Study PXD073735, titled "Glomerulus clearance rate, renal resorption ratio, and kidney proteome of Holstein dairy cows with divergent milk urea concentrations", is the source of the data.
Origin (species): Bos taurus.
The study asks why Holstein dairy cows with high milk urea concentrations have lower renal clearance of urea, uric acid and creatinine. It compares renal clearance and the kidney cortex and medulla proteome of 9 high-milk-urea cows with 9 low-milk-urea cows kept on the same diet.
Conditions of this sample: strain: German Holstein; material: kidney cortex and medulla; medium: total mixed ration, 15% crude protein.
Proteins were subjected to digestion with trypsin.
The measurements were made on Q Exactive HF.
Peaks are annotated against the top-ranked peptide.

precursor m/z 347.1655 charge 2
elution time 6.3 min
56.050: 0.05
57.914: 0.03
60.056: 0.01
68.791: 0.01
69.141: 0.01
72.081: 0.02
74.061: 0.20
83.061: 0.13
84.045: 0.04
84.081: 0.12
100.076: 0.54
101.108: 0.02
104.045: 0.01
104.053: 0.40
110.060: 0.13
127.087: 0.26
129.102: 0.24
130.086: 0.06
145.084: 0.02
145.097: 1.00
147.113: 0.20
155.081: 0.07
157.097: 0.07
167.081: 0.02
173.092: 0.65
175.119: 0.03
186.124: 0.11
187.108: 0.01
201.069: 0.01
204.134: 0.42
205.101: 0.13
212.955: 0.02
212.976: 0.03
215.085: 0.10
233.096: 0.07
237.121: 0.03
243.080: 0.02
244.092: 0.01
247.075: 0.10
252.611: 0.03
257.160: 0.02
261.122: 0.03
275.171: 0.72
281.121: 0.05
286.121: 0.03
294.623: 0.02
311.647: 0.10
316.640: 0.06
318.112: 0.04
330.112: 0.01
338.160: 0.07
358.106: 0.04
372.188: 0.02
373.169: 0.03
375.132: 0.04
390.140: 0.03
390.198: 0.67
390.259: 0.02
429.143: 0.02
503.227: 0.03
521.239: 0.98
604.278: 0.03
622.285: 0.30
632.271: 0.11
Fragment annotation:
a(2): 145.097
y(5): 521.239
y(3): 275.171
y(4): 390.198
b(2): 173.092
y(2): 204.134
Imm-M: 104.053
y(6): 622.285
y(1)-H2O: 129.102
y(1): 147.113
Imm-T: 74.061
TM-CO internal: 205.101
Imm-K-NH3: 84.081
y(2)-H2O: 186.124
TM-H2O internal: 215.085
y(6)^2: 311.647
MD internal: 247.075
p-H2O^2: 338.160
TM internal: 233.096
b(2)-H2O: 155.081
y(1)-NH3: 130.086
MDA internal: 318.112
MDAG internal: 375.132
y(5)^2: 261.122
y(5)-H2O: 503.227
b(3)-H2O: 286.121
y(6)-H2O: 604.278
y(5)-NH3^2: 252.611
y(4)-NH3: 373.169
y(4)-H2O: 372.188
y(3)-H2O: 257.160
Imm-K: 101.108
y(2)-NH3: 187.108
DAG internal: 244.092
Best match: ATMDAGK - 99%
Modifications: none; Molecular formula: C27H48N8O11S; Calculated monoisotopic mass: 692.3163 Da; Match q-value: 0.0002; Protein match: Adenylate kinase 2, mitochondrial (AK2, P08166); Measured neutral mass: 692.316 Da; Residues the ladder does not order: none